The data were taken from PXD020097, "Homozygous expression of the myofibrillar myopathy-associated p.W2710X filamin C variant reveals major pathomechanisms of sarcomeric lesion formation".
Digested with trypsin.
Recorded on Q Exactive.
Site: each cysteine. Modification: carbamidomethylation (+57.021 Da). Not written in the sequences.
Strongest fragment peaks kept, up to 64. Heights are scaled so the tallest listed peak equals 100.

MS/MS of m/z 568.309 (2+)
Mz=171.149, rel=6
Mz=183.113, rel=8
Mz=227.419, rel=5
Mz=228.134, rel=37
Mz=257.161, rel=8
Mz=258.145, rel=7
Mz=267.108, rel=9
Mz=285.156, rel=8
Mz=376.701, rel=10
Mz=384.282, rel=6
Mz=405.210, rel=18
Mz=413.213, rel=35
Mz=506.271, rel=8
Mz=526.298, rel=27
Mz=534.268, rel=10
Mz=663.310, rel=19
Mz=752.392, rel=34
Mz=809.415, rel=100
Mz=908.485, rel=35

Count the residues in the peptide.
Residues: 11.

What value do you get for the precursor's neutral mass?
1134.603 Da, calculated as (m/z − 1.00728) × 2.

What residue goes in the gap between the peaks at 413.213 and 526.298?
Difference 113.085, in line with leucine or isoleucine (L/I) (residue mass 113.084).

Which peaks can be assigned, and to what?
413.213 y3 +HEK; 526.298 y4 +L; 752.392 y6 +PE; 376.701 y6 2+; 809.415 y7 +G; 405.210 y7 2+; 908.485 y8 +V; 228.134 b3 +AGV; 258.145 y2-H2O; 267.108 internal HE

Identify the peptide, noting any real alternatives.
#1 AGVVGPELHEK | confident

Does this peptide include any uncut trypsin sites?
None present.

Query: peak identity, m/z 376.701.
The annotation at m/z 376.701 is y6 2+, which stands for the last 6 residues (PELHEK), charge 2+.

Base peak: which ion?
The peak at m/z 809.415 is the ion y7, which here means the last 7 residues (GPELHEK), charge 1+.

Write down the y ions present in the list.
y3, y4, y6, y7 and y8.